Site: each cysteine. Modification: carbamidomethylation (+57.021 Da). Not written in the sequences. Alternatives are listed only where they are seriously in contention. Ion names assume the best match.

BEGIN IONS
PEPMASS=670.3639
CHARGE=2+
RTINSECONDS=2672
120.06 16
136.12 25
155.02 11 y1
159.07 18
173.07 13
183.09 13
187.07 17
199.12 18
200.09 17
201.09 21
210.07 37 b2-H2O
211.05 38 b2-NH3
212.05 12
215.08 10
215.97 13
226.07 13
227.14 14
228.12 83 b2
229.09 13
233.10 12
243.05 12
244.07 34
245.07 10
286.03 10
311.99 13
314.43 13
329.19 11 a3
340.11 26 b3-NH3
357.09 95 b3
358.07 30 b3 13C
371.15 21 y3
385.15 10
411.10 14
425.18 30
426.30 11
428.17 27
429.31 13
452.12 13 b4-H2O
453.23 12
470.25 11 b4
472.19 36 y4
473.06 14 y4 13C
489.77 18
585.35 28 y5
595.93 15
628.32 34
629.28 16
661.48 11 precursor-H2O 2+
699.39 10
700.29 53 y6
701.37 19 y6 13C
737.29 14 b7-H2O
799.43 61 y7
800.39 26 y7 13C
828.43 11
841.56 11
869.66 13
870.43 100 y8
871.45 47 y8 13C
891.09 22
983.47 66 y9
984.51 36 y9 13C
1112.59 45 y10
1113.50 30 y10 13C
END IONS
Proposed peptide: INELAVDITSEK(+8), probability 0.99
Mods: a heavy SILAC label on K12
Elemental formula: C51[13C]6H98N12[15N]2O22
Error: +0.8 ppm
Share of listed intensity explained: 62%
Bond coverage: 9 of 11
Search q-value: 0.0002
Protein: T-complex protein 1 subunit eta (CCT7, P42943)
Residues: 140-151
Neutral mass: 1338.713 Da
Residues the ladder does not order: I1-N2, S10-E11

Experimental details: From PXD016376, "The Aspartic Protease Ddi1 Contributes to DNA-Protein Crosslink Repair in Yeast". Organism: Saccharomyces cerevisiae. Recorded for this sample: material: chromatin fraction. For digestion, trypsin was used. How were the spectra acquired? On Orbitrap Fusion, using HCD. Fragment masses are of low resolution, good to about 0.5 m/z.